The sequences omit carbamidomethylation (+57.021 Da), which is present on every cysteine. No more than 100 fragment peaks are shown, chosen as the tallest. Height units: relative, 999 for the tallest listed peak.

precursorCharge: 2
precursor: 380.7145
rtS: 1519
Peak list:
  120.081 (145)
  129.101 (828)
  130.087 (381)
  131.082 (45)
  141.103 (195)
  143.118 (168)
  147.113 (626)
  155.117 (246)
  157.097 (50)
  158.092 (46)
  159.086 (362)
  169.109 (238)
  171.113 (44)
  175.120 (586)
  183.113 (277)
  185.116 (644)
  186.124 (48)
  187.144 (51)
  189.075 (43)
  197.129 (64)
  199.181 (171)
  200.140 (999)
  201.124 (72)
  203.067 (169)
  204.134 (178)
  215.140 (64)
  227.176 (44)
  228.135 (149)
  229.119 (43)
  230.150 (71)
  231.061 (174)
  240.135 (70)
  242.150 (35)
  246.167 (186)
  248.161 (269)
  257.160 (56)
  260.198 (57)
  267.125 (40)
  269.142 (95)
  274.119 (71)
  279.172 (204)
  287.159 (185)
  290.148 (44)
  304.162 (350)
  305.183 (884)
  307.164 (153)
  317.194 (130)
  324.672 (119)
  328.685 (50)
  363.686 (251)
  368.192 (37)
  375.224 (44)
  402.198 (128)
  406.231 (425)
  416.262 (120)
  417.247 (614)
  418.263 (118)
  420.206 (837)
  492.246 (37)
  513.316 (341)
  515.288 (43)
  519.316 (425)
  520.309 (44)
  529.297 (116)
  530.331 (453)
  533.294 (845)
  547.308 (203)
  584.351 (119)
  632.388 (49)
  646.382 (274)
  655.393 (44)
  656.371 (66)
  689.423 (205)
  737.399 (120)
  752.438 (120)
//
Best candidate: NLIN(+0.98)GTK
Reliability: 99%
Modified residues: deamidation on N4
Precursor mass error: +2.3 ppm
Intensity explained: 34%
Cleavages seen: 6 of 6
From protein: Elongation factor P (efp, P0C103)
Location: 44-50
Protein's organism: Brucella abortus
Measured neutral mass: 759.414 Da
Residues the ladder does not order: none
Assigned peaks:
y1-NH3 130.087
y1 147.113
a2 200.140
b2 228.135
y2-H2O 230.150
y2 248.161
y3 305.183
y4-H2O 402.198
y4 420.206
y5-H2O 515.288
y5 533.294
y6 646.382

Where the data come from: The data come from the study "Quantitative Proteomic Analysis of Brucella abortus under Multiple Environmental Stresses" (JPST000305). This sample is of Brucella abortus origin. Sample conditions: strain: 104-M; material: cells. Digestion of the proteins employed trypsin. The mass spectrometer used for acquisition was Q Exactive.